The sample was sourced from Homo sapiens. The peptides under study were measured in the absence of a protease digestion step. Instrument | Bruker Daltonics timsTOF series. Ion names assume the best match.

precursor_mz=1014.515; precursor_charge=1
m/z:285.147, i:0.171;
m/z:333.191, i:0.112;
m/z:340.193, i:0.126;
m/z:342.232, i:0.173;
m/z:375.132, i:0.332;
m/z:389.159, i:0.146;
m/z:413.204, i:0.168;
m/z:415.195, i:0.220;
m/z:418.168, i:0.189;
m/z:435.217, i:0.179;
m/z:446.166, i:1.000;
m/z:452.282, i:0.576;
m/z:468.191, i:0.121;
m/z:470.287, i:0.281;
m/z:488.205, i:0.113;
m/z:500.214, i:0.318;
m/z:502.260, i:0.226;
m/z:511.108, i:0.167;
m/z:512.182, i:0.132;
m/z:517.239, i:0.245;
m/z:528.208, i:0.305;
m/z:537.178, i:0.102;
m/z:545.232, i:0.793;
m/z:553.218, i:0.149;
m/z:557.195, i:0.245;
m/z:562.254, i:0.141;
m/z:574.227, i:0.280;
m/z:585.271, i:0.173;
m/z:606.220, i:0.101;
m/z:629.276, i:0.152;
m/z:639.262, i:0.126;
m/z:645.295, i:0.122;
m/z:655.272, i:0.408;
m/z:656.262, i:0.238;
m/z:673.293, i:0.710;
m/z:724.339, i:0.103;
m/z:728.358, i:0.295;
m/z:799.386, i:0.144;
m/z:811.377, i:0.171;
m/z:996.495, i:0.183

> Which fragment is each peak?
y3	342.232
b3	375.132
internal NAVQ	413.204
a4	418.168
b4	446.166
y4-H2O	452.282
y4	470.287
a5	517.239
b5-NH3	528.208
b5	545.232
a6	645.295
b6-H2O	655.272
b6-NH3	656.262
b6	673.293
prec-H2O	996.495

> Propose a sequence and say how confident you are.
MENAVQPLL (prob. 99%)

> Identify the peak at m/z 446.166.
m/z 446.166 is due to b4, that is, the first 4 residues (MENA), charge 1+.

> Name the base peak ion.
The peak at m/z 446.166 is the ion b4, which here means the first 4 residues (MENA), charge 1+.

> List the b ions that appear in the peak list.
b3, b4, b5 and b6.

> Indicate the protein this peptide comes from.
Conserved oligomeric Golgi complex subunit 5 (COG5, Q9UP83), residues 620 to 628.